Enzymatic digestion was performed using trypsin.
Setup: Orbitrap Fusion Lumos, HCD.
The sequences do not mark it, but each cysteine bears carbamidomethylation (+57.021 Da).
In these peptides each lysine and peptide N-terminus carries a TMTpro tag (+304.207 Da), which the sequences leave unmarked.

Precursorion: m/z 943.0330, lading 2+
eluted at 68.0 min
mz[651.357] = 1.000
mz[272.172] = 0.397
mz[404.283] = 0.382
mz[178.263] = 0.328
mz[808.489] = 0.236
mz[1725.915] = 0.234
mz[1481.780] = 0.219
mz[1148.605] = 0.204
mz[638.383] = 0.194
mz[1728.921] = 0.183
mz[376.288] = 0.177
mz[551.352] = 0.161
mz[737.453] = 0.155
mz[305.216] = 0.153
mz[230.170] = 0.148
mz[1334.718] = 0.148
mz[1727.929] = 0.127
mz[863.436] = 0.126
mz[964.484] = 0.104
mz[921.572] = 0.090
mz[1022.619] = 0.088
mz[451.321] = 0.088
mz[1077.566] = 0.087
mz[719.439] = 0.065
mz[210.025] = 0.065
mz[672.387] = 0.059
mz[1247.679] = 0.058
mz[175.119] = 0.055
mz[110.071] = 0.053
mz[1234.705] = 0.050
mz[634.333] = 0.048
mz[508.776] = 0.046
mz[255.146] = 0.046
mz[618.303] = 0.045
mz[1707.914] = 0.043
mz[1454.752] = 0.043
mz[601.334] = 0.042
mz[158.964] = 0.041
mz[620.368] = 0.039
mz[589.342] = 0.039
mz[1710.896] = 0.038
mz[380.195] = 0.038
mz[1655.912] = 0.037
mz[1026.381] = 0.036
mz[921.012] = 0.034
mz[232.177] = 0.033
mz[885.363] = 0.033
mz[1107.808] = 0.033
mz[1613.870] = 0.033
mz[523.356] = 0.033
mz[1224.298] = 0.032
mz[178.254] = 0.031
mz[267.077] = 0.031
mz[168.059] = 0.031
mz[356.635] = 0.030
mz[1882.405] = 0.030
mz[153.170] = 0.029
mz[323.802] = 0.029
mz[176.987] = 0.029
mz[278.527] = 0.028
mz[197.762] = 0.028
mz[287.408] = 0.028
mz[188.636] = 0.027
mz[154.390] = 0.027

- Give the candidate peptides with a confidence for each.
  VFSVAITPDHLEPR
How sure: confident
Competing matches: none found

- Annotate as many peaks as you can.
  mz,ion
110.071,H immonium
175.119,y1
255.146,y2-NH3
272.172,y2
305.216,tag ion
376.288,a1
380.195,int. HLE
404.283,b1
523.356,a2
551.352,b2
620.368,b3-H2O
634.333,y5-NH3
638.383,b3
651.357,y5
719.439,b4-H2O
737.453,b4
808.489,b5
863.436,y7
921.572,b6
964.484,y8
1022.619,b7
1077.566,y9
1148.605,y10
1234.705,b9
1247.679,y11
1334.718,y12
1481.780,y13
1613.870,b12

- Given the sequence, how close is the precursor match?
  The calculated m/z equals 943.0288; accordingly, the error equals +4.5 ppm.